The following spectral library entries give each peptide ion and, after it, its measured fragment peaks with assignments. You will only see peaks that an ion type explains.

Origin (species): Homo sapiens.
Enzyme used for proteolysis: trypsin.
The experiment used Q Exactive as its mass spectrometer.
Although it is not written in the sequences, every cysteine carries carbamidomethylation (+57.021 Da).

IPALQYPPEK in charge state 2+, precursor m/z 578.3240
136.076 = 1 = imm Y | 141.102 = 3 = internal-PA-CO | 147.113 = 2 = y1 | 169.097 = 7 = internal-PA | 183.149 = 2 = a2 |
211.144 = 2 = b2 | 258.145 = 1 = y2-H2O | 282.182 = 9 = b3 | 313.187 = 2 = internal-ALQ | 324.156 = 3 = internal-PPE |
373.209 = 8 = y3 | 410.240 = 9 = internal-PALQ | 452.250 = 7 = y4-H2O | 470.261 = 80 = y4 | 521.783 = 50 = y9 2+ |
573.304 = 14 = internal-PALQY | 633.325 = 41 = y5 | 744.359 = 21 = y6-NH3 | 761.383 = 21 = y6 | 874.468 = 79 = y7 |
945.503 = 100 = y8 | 1042.556 = 57 = y9
Est. probability: 99%

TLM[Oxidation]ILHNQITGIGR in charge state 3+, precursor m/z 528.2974
175.119 = 2 = y1 | 187.144 = 25 = a2 | 197.129 = 2 = b2-H2O | 199.180 = 2 = internal-IL-CO | 215.139 = 4 = b2 |
227.176 = 3 = internal-IL | 242.150 = 3 = internal-QI | 362.173 = 2 = b3 | 374.210 = 3 = internal-LM[Oxidation]I | 402.246 = 17 = y4 |
498.273 = 24 = y9 2+ | 503.295 = 55 = y5 | 554.815 = 11 = y10 2+ | 616.378 = 21 = y6 | 652.877 = 27 = y12-CH4SO 2+ |
684.872 = 29 = y12 2+ | 744.439 = 26 = y7 | 858.481 = 100 = y8 | 995.540 = 63 = y9 | 1108.621 = 27 = y10
Est. probability: 99%

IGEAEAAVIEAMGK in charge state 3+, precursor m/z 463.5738
129.102 = 4 = y1-H2O | 143.117 = 1 = a2 | 147.112 = 3 = y1 | 173.092 = 1 = internal-EA-CO | 183.077 = 1 = internal-EA-H2O |
186.122 = 2 = y2-H2O | 201.086 = 6 = internal-EA | 204.134 = 13 = y2 | 215.140 = 2 = internal-IE-CO | 243.134 = 4 = internal-IE |
258.107 = 8 = internal-GEA | 272.123 = 8 = internal-AEA | 314.170 = 10 = internal-IEA | 335.174 = 15 = y3 | 371.194 = 4 = b4 |
406.213 = 36 = y4 | 517.244 = 11 = y5-H2O | 535.253 = 88 = y5 | 571.270 = 11 = b6 | 648.339 = 100 = y6 |
741.382 = 15 = b8 | 747.412 = 21 = y7
Est. probability: 98%